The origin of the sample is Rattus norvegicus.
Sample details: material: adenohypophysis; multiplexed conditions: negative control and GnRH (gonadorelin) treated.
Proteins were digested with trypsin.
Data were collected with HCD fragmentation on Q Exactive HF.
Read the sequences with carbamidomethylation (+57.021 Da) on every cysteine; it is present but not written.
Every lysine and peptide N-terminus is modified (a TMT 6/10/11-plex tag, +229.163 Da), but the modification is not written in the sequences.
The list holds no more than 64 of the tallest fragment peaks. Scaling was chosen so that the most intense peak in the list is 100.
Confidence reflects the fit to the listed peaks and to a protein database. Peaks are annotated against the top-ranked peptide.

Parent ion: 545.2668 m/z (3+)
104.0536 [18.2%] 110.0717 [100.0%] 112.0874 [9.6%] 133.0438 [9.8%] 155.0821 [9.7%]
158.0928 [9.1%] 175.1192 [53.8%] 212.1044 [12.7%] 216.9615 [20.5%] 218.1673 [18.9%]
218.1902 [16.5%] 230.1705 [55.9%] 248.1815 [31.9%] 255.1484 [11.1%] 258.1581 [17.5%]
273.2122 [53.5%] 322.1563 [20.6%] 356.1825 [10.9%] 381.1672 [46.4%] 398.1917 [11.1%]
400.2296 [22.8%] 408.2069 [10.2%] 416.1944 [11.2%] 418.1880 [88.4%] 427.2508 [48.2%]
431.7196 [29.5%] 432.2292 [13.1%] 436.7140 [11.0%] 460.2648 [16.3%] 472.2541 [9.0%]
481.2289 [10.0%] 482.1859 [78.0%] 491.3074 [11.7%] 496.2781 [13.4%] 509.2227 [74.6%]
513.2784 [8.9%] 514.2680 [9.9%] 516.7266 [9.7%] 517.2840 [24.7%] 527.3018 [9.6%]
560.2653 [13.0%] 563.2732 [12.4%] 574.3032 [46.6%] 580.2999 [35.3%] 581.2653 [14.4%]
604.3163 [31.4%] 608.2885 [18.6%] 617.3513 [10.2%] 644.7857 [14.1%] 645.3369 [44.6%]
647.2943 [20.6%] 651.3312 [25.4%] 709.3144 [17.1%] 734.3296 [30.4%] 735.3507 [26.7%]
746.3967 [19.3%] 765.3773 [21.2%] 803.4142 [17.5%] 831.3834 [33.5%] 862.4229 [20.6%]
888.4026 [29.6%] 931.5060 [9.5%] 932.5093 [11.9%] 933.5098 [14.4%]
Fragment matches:
112.0874  imm R-NH3
133.0438  imm C(cam)
158.0928  y1-NH3
175.1192  y1
230.1705  whole tag
400.2296  y3
416.1944  y7++
460.2648  b2
560.2653  y4
574.3032  b3
617.3513  a4
645.3369  b4
647.2943  y5
734.3296  y6
746.3967  b5
803.4142  b6
831.3834  y7
888.4026  y8
Likeliest peptide: TENATGPSSCPQR
Estimated probability: 0.99
PTMs: only the fixed ones | Molecular formula: C62[13C]4H109N20[15N]O25S | Calculated mass: 1632.7729 Da | Precursor mass error: +3.5 ppm | Share of listed intensity explained: 29% | Bond coverage: 10 of 12